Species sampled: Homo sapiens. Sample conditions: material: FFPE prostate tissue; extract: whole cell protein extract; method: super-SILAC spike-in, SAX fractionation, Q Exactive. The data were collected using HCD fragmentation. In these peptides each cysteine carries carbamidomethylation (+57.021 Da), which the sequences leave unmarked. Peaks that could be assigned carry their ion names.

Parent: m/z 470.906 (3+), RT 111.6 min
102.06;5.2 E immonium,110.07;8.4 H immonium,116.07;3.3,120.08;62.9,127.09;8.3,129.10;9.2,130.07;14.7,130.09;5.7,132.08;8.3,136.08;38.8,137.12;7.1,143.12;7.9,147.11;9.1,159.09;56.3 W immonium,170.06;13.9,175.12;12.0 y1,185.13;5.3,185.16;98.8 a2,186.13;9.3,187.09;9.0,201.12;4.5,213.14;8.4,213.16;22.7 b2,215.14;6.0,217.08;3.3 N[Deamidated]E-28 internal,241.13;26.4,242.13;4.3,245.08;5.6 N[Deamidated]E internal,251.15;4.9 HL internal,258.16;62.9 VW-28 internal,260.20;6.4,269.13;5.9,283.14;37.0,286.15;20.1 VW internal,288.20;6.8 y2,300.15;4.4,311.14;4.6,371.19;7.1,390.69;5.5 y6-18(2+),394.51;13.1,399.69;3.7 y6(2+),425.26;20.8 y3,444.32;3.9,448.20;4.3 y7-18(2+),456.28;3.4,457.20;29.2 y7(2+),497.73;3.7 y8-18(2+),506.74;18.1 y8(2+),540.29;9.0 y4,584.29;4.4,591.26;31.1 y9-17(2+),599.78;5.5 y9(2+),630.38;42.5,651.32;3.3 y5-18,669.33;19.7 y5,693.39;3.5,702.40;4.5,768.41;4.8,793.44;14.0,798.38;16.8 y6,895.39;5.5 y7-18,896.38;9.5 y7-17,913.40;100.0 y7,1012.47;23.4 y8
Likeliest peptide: LVWVN[Deamidated]EEDHLR 0.99
Modified residues: deamidation on N5
Precursor neutral mass: 1409.696 Da
Order taken from the database: L1-V2